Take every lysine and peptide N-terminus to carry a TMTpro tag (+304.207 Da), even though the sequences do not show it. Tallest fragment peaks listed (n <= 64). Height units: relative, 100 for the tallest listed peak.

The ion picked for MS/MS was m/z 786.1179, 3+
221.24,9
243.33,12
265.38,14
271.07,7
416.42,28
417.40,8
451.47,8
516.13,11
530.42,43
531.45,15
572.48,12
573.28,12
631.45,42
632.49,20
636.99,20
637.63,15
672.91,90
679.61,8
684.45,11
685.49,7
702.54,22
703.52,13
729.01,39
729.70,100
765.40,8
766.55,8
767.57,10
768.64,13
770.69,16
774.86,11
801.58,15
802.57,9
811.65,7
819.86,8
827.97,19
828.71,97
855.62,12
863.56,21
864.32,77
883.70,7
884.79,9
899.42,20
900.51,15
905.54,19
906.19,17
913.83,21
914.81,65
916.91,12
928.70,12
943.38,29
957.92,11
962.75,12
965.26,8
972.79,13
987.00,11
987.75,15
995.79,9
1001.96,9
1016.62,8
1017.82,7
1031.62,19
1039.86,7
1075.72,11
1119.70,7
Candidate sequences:
* EILEQLLEAIVVATNPSGR - 90%
Elemental formula: C98[13C]7H179N25[15N]2O33 | Monoisotopic mass: 2355.3334 Da | Precursor mass error: -0.7 ppm | Matched intensity: 23% | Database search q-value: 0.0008 | Protein: Protein polybromo-1 (PBRM1, Q86U86) | Stretches of unproven order: E1-I10, P16-R19
Identified fragments: {"y5": 530.42, "y6": 631.45, "b10(2+)": 729.01, "y4": 416.42, "y7": 702.54, "b13(2+)": 863.56, "y6 13C": 632.49, "y8": 801.58, "y5 13C": 531.45, "y7 13C": 703.52, "y7-H2O": 684.45, "y8 13C": 802.57, "y4 13C": 417.40, "y9-NH3": 883.70}

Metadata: Taxon: Homo sapiens. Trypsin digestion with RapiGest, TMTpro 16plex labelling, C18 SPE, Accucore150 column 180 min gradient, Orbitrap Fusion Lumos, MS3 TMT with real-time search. Experimental condition: strain: HEK293T; material: cultured cells; extract: AHA-labelled newly synthesized proteins, streptavidin enrichment. Cleaved with trypsin. Which instrument and fragmentation? Orbitrap Fusion Lumos and CID. Fragment masses are of low resolution, good to about 0.5 m/z.